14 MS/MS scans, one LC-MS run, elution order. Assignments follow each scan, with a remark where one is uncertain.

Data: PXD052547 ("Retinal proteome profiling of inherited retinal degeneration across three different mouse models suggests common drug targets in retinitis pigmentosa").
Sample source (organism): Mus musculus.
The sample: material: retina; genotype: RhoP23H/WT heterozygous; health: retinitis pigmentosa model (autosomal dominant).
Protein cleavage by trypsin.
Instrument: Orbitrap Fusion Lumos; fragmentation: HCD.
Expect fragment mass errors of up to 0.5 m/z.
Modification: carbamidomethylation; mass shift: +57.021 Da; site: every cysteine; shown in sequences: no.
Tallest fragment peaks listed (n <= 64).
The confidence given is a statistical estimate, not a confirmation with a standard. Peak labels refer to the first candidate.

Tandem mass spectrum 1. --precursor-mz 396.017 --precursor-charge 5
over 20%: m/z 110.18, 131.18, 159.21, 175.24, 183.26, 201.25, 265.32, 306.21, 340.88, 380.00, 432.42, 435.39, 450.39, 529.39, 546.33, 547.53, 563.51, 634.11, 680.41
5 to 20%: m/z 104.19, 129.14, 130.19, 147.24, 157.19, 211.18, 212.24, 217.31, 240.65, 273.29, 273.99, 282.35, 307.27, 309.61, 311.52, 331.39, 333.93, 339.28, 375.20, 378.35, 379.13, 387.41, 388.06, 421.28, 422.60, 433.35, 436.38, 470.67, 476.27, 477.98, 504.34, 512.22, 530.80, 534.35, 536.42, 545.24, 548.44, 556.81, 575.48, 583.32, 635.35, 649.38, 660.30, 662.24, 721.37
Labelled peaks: 175.24 y1; 375.20 y3; 432.42 y4; 529.39 y5; 476.27 y9²⁺; 211.18 b2; 649.38 b6; 477.98 b9²⁺; 556.81 b11²⁺; 157.19 y1-H2O; 183.26 a2; 339.28 a3; 504.34 b5-NH3 or b10-H2O²⁺; 110.18 immonium H
Leading candidate: PIRPGQHPAASPTHPGTVR
Certainty: fairly confident
Runners-up: none in contention
Chemical formula: C86H138N30O24; Residues whose order the peaks leave open: P1-I2, R3-Q6, H7-A9, P12-H14, T17-V18

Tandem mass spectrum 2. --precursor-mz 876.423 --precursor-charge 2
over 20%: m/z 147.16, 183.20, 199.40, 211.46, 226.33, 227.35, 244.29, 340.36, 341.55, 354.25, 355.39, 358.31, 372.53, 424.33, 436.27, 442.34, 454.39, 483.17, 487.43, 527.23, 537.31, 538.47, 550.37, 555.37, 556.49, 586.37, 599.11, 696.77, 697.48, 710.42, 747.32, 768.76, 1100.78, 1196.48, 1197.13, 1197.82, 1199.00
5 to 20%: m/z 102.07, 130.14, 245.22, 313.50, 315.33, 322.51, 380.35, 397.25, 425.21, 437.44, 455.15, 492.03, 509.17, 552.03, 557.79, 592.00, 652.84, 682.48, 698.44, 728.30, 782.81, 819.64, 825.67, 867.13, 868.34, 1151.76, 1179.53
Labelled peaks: 147.16 y1; 244.29 y2; 372.53 y3; 487.43 y4; 586.37 y5; 550.37 y9²⁺; 1196.48 y10; 599.11 y10²⁺; 819.64 y14²⁺; 211.46 b2; 340.36 b3; 454.39 b4; 555.37 b5; 130.14 y1-NH3; 226.33 y2-H2O; 354.25 y3-H2O; 436.27 b4-H2O; 537.31 b5-H2O; 538.47 b5-NH3; 183.20 a2; 697.48 y6-NH3 or y12-H2O²⁺; 867.13 precursor-H2O²⁺; 556.49 b5 13C
Leading candidate: LPENTPPCQQVDQPK at M+1
Certainty: fairly confident
Runners-up: none in contention
Chemical formula: C74H119N21O26S; Protein's organism: Mus musculus; Residues whose order the peaks leave open: P7-Q10

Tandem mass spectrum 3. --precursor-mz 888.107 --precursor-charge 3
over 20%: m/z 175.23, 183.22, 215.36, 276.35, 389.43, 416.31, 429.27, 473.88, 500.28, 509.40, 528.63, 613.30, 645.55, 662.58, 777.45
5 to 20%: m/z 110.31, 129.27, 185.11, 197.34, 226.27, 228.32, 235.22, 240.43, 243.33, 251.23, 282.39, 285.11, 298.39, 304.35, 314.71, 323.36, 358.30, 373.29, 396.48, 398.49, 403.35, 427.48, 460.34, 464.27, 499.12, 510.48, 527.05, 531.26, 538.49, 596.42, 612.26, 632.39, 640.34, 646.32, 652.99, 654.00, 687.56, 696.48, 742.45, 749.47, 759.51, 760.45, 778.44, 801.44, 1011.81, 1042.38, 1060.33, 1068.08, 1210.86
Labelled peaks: 175.23 y1; 304.35 y2; 403.35 y3; 531.26 y4; 645.55 y5; 323.36 y5²⁺; 760.45 y6; 416.31 y7²⁺; 473.88 y8²⁺; 538.49 y9²⁺; 652.99 y11²⁺; 696.48 y12²⁺; 801.44 y14²⁺; 1011.81 y18²⁺; 1068.08 y19²⁺; 243.33 b2; 640.34 b6; 777.45 b7; 389.43 b7²⁺; 742.45 y6-H2O; 509.40 b5-H2O; 759.51 b7-H2O; 215.36 a2; 749.47 a7; 110.31 immonium H; 510.48 b5-H2O 13C; 778.44 b7 13C
Leading candidate: EIGNLLHPSVPISNDEDADNKVER at M+1
Certainty: fairly confident
Runners-up: none in contention
Chemical formula: C112H181N33O42; Protein's organism: Mus musculus; Residues whose order the peaks leave open: E1-I2, G3-L5, P8-V10, P11-I12, N14-D15

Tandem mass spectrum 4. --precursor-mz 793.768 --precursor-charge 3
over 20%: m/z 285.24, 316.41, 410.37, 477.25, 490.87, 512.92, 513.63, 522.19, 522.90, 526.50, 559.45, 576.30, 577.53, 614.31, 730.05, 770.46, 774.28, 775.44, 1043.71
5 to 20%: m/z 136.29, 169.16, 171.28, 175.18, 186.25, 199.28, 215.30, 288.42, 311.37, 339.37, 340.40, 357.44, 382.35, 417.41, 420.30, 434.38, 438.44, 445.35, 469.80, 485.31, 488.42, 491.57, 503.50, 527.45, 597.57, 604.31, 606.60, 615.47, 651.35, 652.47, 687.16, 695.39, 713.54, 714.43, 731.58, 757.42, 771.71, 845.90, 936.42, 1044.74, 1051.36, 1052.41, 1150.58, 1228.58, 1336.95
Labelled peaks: 175.18 y1; 288.42 y2; 417.41 y3; 488.42 y4; 559.45 y5; 1043.71 y10; 522.19 y10²⁺; 1228.58 y12; 614.31 b5; 713.54 b6; 357.44 b6²⁺; 770.46 b7; 434.38 b8²⁺; 490.87 b9²⁺; 526.50 b10²⁺; 1150.58 b11; 576.30 b11²⁺; 604.31 b12²⁺; 757.42 y7-NH3; 577.53 y11-H2O²⁺; 714.43 b6 13C; 1044.74 y10 13C
Leading candidate: YVIHTVGPIAVGQPTASQAAELR at M+1
Certainty: fairly confident
Runners-up: none in contention
Chemical formula: C106H172N30O32; Protein's organism: Mus musculus; Residues whose order the peaks leave open: Y1-T5, P14-Q18

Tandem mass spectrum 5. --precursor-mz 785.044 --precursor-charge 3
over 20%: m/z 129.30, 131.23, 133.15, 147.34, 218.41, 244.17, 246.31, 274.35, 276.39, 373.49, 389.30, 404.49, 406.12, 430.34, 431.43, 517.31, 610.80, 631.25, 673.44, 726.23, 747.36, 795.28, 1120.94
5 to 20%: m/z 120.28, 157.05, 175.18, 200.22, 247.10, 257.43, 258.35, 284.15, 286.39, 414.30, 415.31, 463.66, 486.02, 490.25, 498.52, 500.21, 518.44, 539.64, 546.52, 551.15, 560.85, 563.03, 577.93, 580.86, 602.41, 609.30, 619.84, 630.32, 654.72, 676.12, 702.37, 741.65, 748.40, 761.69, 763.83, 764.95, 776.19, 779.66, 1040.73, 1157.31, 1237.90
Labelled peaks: 147.34 y1; 218.41 y2; 430.34 y4; 673.44 y6; 676.12 y12²⁺; 747.36 y20³⁺; 274.35 b2; 389.30 b3; 517.31 b4; 630.32 b5; 246.31 a2; 602.41 a5; 431.43 y4 13C
Leading candidate: ICDQISDAVLDAHLQQDPDAK at M+1
Certainty: leaning
Runners-up: ICDQISDAVLDAHLQ(+0.98)QDPDAK (doubtful)
A deamidated peptide is hard to tell from a heavier isotope of the unmodified one.
Protein's organism: Mus musculus

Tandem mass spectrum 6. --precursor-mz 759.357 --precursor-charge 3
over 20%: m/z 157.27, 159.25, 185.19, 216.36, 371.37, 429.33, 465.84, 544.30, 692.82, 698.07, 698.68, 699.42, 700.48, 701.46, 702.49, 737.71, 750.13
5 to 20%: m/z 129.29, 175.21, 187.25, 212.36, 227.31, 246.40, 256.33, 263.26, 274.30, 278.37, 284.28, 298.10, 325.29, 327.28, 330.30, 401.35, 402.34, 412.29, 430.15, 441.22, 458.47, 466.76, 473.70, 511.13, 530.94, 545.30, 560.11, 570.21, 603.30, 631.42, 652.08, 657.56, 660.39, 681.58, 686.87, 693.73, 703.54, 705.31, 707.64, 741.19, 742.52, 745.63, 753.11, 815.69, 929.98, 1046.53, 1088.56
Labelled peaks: 175.21 y1; 702.49 y8; 157.27 y1-H2O; 700.48 b15-H2O²⁺; 703.54 y8 13C
Leading candidate: VDVVGATQGQAGSCSRGPGDGGSR at M+1
Certainty: tentative
Runners-up: none in contention

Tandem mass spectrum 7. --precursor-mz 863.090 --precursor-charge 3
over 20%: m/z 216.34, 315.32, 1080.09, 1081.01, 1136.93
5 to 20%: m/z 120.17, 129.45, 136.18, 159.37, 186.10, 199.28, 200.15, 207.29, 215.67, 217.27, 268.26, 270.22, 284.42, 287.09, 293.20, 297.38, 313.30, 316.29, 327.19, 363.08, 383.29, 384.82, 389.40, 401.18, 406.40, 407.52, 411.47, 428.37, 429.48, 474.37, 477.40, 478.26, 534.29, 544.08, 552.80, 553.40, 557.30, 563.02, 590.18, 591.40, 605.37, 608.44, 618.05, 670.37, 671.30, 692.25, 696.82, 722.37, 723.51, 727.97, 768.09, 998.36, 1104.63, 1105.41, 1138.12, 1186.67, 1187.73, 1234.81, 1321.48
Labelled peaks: 284.42 y2; 534.29 y4; 1104.63 y9; 552.80 y9²⁺; 1080.09 y18²⁺; 1136.93 y19²⁺; 216.34 b2; 315.32 b3; 428.37 b4; 591.40 b5; 297.38 b3-H2O; 136.18 immonium Y
Leading candidate: TNVLYELAQYASEPSEQEHLHK at M+1
Certainty: fairly confident
Runners-up: none in contention
Chemical formula: C114H172N30O39; Protein's organism: Mus musculus; Residues whose order the peaks leave open: T1-N2, E6-E13, P14-E18, H19-L20, H21-K22

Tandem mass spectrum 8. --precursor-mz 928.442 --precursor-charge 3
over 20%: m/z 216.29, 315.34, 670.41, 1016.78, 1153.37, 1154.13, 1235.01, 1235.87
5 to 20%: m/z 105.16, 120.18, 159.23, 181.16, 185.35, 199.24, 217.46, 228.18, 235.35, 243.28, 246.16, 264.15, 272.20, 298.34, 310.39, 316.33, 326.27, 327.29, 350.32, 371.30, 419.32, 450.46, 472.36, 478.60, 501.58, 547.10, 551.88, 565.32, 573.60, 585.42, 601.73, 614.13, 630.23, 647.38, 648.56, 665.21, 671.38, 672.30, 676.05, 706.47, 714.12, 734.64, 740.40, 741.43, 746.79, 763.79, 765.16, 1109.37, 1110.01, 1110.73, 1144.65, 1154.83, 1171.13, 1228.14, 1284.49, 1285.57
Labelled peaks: 272.20 y2; 371.30 y3; 472.36 y4; 573.60 y5; 670.41 y6; 1110.01 y20²⁺; 1235.01 y22²⁺; 216.29 b2; 315.34 b3; 478.60 b4; 565.32 b5; 1110.73 b10; 1144.65 y21-H2O²⁺; 199.24 b2-NH3; 298.34 b3-NH3; 450.46 a4; 120.18 immonium F; 159.23 immonium W; 671.38 y6 13C
Leading candidate: SQVYSWGSNTFGQ(+0.98)LGHSEFPTTVPR
Certainty: doubtful
Runners-up: SQVYSWGSN(+0.98)TFGQLGHSEFPTTVPR (doubtful)
Localization is not certain.

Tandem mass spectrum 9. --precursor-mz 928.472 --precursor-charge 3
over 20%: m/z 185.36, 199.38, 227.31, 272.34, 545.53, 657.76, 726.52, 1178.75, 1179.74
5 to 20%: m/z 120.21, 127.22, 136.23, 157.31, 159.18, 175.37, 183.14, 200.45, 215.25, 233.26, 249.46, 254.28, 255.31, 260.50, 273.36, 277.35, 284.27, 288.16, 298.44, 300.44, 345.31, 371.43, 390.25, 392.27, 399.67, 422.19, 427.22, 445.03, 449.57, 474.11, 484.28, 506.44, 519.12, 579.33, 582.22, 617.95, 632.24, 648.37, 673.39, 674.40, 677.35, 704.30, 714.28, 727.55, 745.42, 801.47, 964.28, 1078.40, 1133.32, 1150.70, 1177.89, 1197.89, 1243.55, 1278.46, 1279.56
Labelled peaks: no ion series assigned
Leading candidate: no confident match

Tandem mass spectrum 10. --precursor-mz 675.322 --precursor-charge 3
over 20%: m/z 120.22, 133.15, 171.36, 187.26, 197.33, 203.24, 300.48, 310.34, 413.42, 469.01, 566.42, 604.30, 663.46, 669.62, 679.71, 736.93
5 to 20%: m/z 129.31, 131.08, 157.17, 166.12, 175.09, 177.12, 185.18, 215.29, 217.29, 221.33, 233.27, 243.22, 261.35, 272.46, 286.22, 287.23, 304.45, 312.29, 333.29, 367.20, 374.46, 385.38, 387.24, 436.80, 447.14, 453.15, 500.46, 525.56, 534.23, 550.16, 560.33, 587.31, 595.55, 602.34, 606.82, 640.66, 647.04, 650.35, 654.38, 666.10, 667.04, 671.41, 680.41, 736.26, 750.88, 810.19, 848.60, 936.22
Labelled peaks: 333.29 y2; 447.14 y3; 550.16 y9²⁺; 606.82 y10²⁺; 680.41 y11²⁺; 736.93 y12²⁺; 663.46 b12²⁺; 671.41 y11-H2O²⁺; 387.24 b4-H2O; 534.23 b5-H2O; 175.09 a2; 203.24 b2 or b4²⁺; 669.62 precursor-H2O³⁺; 120.22 immonium F
Leading candidate: SDTTFLFLVGQ(+0.98)DDHNWK
Certainty: tentative
Runners-up: SDTTFLFLVGQDDHNWK at M+1 (doubtful); SDTTFLFLVGQDDHN(+0.98)WK (doubtful)

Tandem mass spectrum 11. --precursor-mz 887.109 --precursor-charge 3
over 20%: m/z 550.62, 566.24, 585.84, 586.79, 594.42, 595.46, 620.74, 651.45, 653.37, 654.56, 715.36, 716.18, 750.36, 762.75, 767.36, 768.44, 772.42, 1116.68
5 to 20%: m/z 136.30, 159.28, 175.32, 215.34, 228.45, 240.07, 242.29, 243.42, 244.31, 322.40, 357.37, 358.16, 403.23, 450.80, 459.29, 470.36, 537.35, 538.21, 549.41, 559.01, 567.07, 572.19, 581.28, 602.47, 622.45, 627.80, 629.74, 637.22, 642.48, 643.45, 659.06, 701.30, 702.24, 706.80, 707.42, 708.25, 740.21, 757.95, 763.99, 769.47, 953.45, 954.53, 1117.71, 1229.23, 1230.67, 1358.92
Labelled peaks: 175.32 y1; 403.23 y3; 566.24 y4; 653.37 y5; 767.36 y6; 953.45 y7; 1116.68 y8; 559.01 y8²⁺; 549.41 b5; 537.35 b10²⁺; 594.42 b11²⁺; 715.36 b13²⁺; 750.36 y6-NH3; 602.47 b6-H2O; 136.30 immonium Y; 159.28 immonium W; 567.07 y4 13C; 654.56 y5 13C; 768.44 y6 13C; 1117.71 y8 13C
Leading candidate: GIIQHAPNLENIELYWNSYNNR at M+1
Certainty: fairly confident
Runners-up: none in contention
Chemical formula: C119H176N34O36; Protein's organism: Mus musculus; Residues whose order the peaks leave open: G1-H5, A6-E10, I12-E13

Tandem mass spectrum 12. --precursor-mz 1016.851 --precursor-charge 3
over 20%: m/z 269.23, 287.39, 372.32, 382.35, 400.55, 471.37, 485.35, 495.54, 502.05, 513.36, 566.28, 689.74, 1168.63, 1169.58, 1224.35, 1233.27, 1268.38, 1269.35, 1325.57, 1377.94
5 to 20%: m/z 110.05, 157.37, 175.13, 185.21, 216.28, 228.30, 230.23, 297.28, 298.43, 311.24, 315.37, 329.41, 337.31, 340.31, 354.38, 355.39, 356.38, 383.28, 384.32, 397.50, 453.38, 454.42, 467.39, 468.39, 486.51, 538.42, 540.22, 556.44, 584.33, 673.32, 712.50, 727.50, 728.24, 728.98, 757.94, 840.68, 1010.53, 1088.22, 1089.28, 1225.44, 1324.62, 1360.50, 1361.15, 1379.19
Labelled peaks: 175.13 y1; 727.50 y6; 840.68 y7; 1377.94 y12; 689.74 y12²⁺; 757.94 y13²⁺; 1168.63 y20²⁺; 1268.38 y22²⁺; 1324.62 y23²⁺; 1360.50 y24²⁺; 228.30 b3; 329.41 b4; 400.55 b5; 513.36 b6; 584.33 b7; 712.50 b8; 157.37 y1-H2O; 311.24 b4-H2O; 382.35 b5-H2O; 566.28 b7-H2O; 372.32 a5; 485.35 a6; 556.44 a7; 1010.53 precursor-H2O³⁺; 110.05 immonium H
Leading candidate: LGGTALAQCFSQLGEHPPDLDLPENLVR at M+1
Certainty: fairly confident
Runners-up: none in contention
Chemical formula: C133H211N37O43S; Protein's organism: Mus musculus; Residues whose order the peaks leave open: L1-G3, C9-E15, P17-D21, P23-V27

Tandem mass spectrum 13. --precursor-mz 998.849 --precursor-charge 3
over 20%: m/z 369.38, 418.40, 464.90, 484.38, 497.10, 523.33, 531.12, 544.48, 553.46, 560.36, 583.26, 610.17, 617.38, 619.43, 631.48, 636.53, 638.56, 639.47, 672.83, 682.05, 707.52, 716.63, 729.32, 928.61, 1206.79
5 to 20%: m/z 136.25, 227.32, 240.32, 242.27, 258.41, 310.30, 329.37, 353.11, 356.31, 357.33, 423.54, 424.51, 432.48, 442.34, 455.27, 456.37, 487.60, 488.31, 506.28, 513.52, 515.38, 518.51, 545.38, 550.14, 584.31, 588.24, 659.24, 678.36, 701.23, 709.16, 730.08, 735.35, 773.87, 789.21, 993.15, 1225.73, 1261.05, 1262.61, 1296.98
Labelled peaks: 310.30 y2; 560.36 y4; 617.38 y5; 716.63 y6; 928.61 y8; 464.90 y8²⁺; 631.48 y11²⁺; 455.27 b4; 583.26 b5; 553.46 b10²⁺; 638.56 b12²⁺; 773.87 b15²⁺; 729.32 b14-H2O²⁺; 136.25 immonium Y; 584.31 b5 13C
Leading candidate: VPEEQPPNTLIGSLAADYGLPDVGHLYK at M+1
Certainty: leaning
Runners-up: VPEEQPPN(+0.98)TLIGSLAADYGLPDVGHLYK (doubtful)
A deamidated peptide is hard to tell from a heavier isotope of the unmodified one.

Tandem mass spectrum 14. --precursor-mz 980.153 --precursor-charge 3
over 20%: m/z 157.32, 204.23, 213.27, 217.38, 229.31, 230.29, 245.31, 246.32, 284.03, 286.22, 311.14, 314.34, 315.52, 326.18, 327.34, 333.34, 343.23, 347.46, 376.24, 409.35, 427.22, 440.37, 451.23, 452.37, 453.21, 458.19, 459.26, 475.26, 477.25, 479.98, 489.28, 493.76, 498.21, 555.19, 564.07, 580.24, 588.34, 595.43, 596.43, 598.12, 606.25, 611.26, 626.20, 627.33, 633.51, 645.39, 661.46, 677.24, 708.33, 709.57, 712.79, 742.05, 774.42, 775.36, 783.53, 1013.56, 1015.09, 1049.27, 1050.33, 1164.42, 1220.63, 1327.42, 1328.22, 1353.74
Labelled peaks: 204.23 y2; 333.34 y3; 661.46 y6; 774.42 y7; 1164.42 y21²⁺; 1220.63 y22²⁺; 286.22 b3; 498.21 b5; 611.26 b6
Leading candidate: GDIPDLTQAPSSLMETLEQHLNTLEGK at M+1
Certainty: tentative
Runners-up: GDIPDLTQ(+0.98)APSSLMETLEQHLNTLEGK (doubtful); GDIPDLTQAPSSLMETLEQ(+0.98)HLNTLEGK (doubtful)
Protein's organism: Mus musculus